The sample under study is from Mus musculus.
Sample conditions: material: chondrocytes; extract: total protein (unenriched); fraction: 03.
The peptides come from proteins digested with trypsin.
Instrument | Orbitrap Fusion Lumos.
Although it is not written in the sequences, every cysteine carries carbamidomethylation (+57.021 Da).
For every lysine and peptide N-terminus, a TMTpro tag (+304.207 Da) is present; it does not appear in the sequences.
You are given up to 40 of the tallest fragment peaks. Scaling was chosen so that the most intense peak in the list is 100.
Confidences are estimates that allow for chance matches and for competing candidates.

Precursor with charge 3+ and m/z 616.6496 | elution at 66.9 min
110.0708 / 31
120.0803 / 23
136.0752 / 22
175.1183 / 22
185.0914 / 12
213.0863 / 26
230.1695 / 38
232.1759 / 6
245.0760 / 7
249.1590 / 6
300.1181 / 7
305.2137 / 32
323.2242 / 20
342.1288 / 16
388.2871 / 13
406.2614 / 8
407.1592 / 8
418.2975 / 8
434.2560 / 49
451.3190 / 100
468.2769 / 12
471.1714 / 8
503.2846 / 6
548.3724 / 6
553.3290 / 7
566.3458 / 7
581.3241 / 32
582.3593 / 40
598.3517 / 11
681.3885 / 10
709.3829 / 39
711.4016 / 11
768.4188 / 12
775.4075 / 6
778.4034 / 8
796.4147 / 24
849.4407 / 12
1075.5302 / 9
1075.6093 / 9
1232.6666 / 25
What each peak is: y1 (451.3190); b1 (434.2560); y2 (582.3593); b3 (709.3829); b2 (581.3241); intact tag (305.2137); int. PD (213.0863); b4 (796.4147); Imm-F (120.0803); int. PDE (342.1288); a4 (768.4188); int. SP (185.0914); y3 (711.4016); a3 (681.3885); a1 (406.2614); b4-H2O (778.4034); int. PDEE (471.1714); a2 (553.3290); int. SPD (300.1181); int. DE (245.0760)
Proposed peptide: EFQSPDEEMK
Certainty: 0.99
Formula: C68[13C]14H128N14[15N]4O27S
Precursor error: +0.1 ppm
Bond coverage: 7 of 9
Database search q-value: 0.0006
From protein: Splicing factor 3B subunit 1 (Sf3b1, Q99NB9)
Organism: Mus musculus
Measured neutral mass: 1846.927 Da